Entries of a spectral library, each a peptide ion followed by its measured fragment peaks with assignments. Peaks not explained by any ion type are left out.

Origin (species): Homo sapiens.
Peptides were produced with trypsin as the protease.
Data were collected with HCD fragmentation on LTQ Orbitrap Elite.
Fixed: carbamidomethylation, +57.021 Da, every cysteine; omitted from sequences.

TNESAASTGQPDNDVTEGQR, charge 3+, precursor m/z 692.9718
101.07 ... 15 [immonium Q]
102.05 ... 12 [immonium E]
159.08 ... 6 [int SA]
171.08 ... 7 [int ST-H2O]
175.12 ... 11 [y1]
185.09 ... 6 [int PD-CO]
186.09 ... 10 [int GQ]
189.09 ... 7 [int ST]
199.07 ... 6 [b2-NH3]
213.09 ... 15 [int PD]
216.10 ... 30 [b2]
244.09 ... 6 [int NE]
287.14 ... 9 [y5-NH3^2]
327.13 ... 12 [b3-H2O]
345.14 ... 13 [b3]
360.20 ... 23 [y3]
374.17 ... 6 [int STGQ]
442.16 ... 24 [int PDND]
485.20 ... 8 [b5-H2O]
489.24 ... 18 [y4]
556.24 ... 7 [b6-H2O]
557.24 ... 14 [y10-NH3^2]
565.76 ... 34 [y10^2]
574.25 ... 13 [b6]
590.29 ... 54 [y5]
689.36 ... 31 [y6]
744.32 ... 7 [b8-H2O]
804.39 ... 23 [y7]
918.43 ... 26 [y8]
929.40 ... 9 [b10-H2O]
947.41 ... 11 [b10]
1033.46 ... 26 [y9]
1113.48 ... 13 [y10-NH3]
1130.51 ... 100 [y10]
Probability correct: 99%

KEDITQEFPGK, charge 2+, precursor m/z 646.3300
101.11 ... 5 [a1]
102.05 ... 4 [immonium E]
120.08 ... 16 [immonium F]
129.10 ... 47 [y1-H2O]
130.09 ... 6 [y1-NH3]
147.11 ... 16 [y1]
155.08 ... 5 [int PG]
186.12 ... 4 [y2-H2O]
204.13 ... 18 [y2]
230.11 ... 6 [int TQ]
240.13 ... 13 [b2-H2O]
258.15 ... 6 [b2]
283.18 ... 6 [y3-H2O]
301.19 ... 100 [y3]
356.14 ... 5 [b3-NH3]
359.16 ... 7 [int TQE]
373.17 ... 12 [b3]
448.26 ... 20 [y4]
486.26 ... 7 [b4]
577.30 ... 5 [y5]
637.82 ... 8 [precursor-NH3^2]
705.36 ... 5 [y6]
715.36 ... 7 [b6]
806.40 ... 18 [y7]
826.39 ... 4 [b7-H2O]
827.38 ... 5 [b7-NH3]
844.40 ... 21 [b7]
919.49 ... 7 [y8]
963.47 ... 6 [a8]
973.46 ... 5 [b8-H2O]
991.47 ... 24 [b8]
1034.52 ... 23 [y9]
1145.54 ... 5 [b10]
1163.56 ... 17 [y10]
Probability correct: 99%

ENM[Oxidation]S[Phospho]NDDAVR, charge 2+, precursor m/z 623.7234
102.05 ... 62 [a1]
175.12 ... 84 [y1]
226.08 ... 18 [b2-H2O]
244.09 ... 28 [b2]
274.19 ... 37 [y2]
345.22 ... 60 [y3]
373.12 ... 20 [b3-H2O]
453.19 ... 44 [y8-H3PO4^2]
460.25 ... 57 [y4]
510.22 ... 17 [y9-H3PO4^2]
575.28 ... 89 [y5]
689.32 ... 47 [y6]
758.34 ... 100 [y7-H3PO4]
856.32 ... 39 [y7]
905.38 ... 28 [y8-H3PO4]
Probability correct: 99%

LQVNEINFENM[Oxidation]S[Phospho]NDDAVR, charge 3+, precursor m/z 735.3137
102.06 ... 22 [immonium E]
120.08 ... 80 [immonium F]
175.12 ... 46 [y1]
214.12 ... 17 [int VN]
214.15 ... 14 [a2]
225.12 ... 26 [b2-NH3]
228.14 ... 12 [int QV]
234.12 ... 20 [int NF-CO]
242.15 ... 100 [b2]
244.09 ... 34 [int NE]
262.12 ... 10 [int NF]
341.22 ... 19 [b3]
343.16 ... 37 [int VNE]
345.22 ... 16 [y3]
357.18 ... 19 [int NEI]
460.25 ... 18 [y4]
471.22 ... 18 [int QVNE]
575.28 ... 31 [y5]
689.32 ... 23 [y6]
697.39 ... 14 [b6]
758.34 ... 42 [y7-H3PO4]
856.33 ... 23 [y7]
905.38 ... 19 [y8-H3PO4]
1019.43 ... 21 [y9-H3PO4]
1117.40 ... 14 [y9]
Probability correct: 99%